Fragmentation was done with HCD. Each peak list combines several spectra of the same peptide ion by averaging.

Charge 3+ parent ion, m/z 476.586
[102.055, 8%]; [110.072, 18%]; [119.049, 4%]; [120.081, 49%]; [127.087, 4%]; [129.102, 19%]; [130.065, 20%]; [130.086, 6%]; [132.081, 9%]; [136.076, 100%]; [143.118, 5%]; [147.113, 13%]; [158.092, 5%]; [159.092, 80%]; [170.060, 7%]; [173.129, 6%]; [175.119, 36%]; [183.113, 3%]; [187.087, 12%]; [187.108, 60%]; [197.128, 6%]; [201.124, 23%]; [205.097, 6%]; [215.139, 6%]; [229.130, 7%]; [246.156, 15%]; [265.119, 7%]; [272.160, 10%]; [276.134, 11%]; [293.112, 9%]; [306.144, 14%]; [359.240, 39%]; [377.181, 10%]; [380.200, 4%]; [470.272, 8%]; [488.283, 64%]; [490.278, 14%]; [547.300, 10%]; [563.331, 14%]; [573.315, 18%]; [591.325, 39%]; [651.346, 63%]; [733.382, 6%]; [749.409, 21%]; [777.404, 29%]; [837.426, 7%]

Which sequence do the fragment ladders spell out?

Precursor m/z 476.586, charge 3+, neutral mass 1426.736 Da.

Starting from water plus a proton (19.018), the y series reads from the C-terminus:
y1 175.119: +156.101 = R
y2 246.156: +71.037 = A
y3 359.240: +113.084 = L/I
y4 488.283: +129.043 = E
y5 651.346: +163.063 = Y
y6 837.426: +186.080 = W
The gap from the last y ion to the whole peptide (MH+) is 590.32, which corresponds to a gap (residues unknown)

b series, read from the N-terminus, beginning at a proton (1.007):
b(n) 490.278: +489.271 = a gap (residues unknown)
b(n) 591.325: +101.047 = T
b(n) 777.404: +186.079 = W

What the steps support is (489.271 Da)TWYELAR; they leave the rest open. Leu and Ile weigh the same, so both are written L.

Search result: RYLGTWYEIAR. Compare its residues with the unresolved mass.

- RYLG: calculated 489.270, observed 489.271
Peptide mass: 1426.736 Da (calculated).

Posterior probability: 99%
Peak annotations:
136.076  imm Y
159.092  imm W
488.283  y4
651.346  y5
591.325  b5
359.240  y3
175.119  y1
777.404  b6
749.409  a6
573.315  b5-H2O
246.156  y2
490.278  b4
563.331  a5
272.160  internal LGT
293.112  internal YE
470.272  y4-H2O
102.055  imm E
837.426  y6
265.119  internal YE-CO
229.130  y2-NH3
158.092  y1-NH3
380.200  b6-H2O++